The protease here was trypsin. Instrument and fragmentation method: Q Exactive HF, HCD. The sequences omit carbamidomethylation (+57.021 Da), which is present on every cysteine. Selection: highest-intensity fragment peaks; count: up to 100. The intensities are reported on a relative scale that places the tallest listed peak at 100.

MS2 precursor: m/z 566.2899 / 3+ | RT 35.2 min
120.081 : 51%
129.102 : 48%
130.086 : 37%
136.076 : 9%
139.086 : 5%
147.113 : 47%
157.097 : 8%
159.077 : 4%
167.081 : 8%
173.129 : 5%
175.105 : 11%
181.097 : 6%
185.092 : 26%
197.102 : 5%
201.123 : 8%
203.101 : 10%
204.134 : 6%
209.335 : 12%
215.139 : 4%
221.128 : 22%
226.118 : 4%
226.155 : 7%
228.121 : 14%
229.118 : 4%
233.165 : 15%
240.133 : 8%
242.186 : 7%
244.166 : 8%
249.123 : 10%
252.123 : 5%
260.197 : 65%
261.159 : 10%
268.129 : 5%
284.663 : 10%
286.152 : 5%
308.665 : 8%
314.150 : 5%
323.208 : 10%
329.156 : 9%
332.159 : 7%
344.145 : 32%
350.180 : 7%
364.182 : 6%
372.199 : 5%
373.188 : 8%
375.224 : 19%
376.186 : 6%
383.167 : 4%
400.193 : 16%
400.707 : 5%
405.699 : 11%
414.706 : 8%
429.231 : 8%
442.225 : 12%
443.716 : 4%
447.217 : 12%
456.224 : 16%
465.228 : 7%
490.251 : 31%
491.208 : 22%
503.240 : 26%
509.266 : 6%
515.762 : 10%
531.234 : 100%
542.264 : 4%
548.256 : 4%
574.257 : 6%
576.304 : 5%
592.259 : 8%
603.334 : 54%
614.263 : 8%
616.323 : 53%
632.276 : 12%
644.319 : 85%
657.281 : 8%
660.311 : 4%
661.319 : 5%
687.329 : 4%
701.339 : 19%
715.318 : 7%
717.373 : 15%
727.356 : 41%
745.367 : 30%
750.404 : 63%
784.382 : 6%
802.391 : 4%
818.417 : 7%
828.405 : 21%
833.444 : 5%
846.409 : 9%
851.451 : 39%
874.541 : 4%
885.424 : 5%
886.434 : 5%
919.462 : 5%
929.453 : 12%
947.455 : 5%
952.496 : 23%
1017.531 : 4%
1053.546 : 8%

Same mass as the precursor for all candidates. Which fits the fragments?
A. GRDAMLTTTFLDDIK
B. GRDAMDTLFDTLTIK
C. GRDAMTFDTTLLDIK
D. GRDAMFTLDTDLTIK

Best fit: A
b and y ion matches: 17 for A, 5 for B, 7 for C and 5 for D.

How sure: very high, 99%
Assigned peaks: 531.234 [b5], 644.319 [b6], 260.197 [y2], 750.404 [y6], 603.334 [y5], 616.323 [a6], 120.081 [Imm-F], 129.102 [y1-H2O], 147.113 [y1], 727.356 [b7-H2O], 851.451 [y7], 130.086 [y1-NH3], 344.145 [LDD internal], 490.251 [y4], 745.367 [b7], 503.240 [a5], 185.092 [TT-H2O internal], 952.496 [y8], 221.128 [TF-CO internal], 828.405 [b8-H2O], 375.224 [y3], 400.193 [b4], 233.165 [FL-CO internal], 717.373 [a7], 929.453 [b9-H2O], 203.101 [TT internal], 261.159 [FL internal], 249.123 [TF internal], 846.409 [b8], 329.156 [b3], 201.123 [LD-CO internal], 414.706 [b8-H2O^2], 1053.546 [y9], 373.188 [b7^2], 242.186 [y2-H2O], 818.417 [a8], 465.228 [b9-H2O^2], 364.182 [b7-H2O^2], 376.186 [FLD internal], 919.462 [a9], 372.199 [a4], 833.444 [y7-H2O], 947.455 [b9], 314.150 [b6-NH3^2], 197.102 [b2-NH3], 383.167 [b4-NH3], 229.118 [LD internal], 215.139 [LT internal]